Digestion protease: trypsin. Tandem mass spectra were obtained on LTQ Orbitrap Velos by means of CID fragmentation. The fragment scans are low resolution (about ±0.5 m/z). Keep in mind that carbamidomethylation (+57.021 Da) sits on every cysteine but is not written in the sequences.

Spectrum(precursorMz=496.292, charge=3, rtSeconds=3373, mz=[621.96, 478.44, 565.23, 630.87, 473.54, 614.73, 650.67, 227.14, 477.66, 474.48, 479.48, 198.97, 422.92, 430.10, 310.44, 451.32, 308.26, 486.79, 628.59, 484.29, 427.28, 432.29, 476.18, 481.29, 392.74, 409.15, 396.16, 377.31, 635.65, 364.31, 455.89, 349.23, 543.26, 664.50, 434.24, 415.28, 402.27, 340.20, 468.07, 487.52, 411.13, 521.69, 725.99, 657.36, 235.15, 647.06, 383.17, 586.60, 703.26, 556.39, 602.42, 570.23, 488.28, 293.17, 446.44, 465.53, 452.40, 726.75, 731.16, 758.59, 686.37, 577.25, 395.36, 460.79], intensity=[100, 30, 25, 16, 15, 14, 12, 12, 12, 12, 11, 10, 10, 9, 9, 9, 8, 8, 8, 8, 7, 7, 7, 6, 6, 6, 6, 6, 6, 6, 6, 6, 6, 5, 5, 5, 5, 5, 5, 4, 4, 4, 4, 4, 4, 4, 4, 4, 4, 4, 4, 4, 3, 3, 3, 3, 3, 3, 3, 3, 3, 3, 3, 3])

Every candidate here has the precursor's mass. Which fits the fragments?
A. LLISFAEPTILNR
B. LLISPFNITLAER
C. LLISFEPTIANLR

C fits best.

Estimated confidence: very strong
Fragment assignments: 227.14 = b2; 340.20 = b3; 402.27 = y3; 427.28 = b4; 451.32 = b8++; 621.96 = y11-H2O++; 630.87 = y11++